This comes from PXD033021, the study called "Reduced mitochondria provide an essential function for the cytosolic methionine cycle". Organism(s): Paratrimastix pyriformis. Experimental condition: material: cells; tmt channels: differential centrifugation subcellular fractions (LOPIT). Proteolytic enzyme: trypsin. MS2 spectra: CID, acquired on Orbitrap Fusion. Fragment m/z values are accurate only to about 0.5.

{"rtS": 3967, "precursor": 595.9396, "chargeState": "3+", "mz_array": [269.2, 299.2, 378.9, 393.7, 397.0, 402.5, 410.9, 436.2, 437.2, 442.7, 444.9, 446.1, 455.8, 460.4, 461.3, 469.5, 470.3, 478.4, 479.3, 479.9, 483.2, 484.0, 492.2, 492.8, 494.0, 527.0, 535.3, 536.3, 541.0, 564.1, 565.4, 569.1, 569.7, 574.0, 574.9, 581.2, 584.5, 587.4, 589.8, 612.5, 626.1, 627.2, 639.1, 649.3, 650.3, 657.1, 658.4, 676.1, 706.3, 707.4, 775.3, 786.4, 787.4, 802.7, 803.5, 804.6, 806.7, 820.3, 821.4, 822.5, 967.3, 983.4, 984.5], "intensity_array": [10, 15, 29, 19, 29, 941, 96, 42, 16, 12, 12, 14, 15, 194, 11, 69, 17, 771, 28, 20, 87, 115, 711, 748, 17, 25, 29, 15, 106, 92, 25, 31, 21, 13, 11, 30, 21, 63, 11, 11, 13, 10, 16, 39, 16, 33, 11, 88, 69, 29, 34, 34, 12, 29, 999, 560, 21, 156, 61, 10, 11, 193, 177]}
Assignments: 436.2 y3, 535.3 y4, 649.3 y5, 706.3 y6, 803.5 y7, 402.5 y7(2+), 484.0 y8(2+), 565.4 y9(2+), 657.1 b6, 820.3 b7, 410.9 b7(2+), 983.4 b8, 541.0 b9(2+), 569.7 b10(2+), 676.1 b12(2+), 483.2 b8-H2O(2+), 492.2 b8(2+) or b5-H2O, 437.2 y3 isotope, 650.3 y5 isotope, 707.4 y6 isotope, 804.6 y7 isotope
Best candidate: SGHEVM[+15.9949]YYPGNVNFR
Confidence in the match: 99%
Calculated mass: 1784.7941 Da | Explained intensity: 61% | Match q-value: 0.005 | Protein's organism: Paratrimastix pyriformis | Precursor neutral mass: 1784.797 Da | Order not shown by the fragments: S1-M6, N13-R15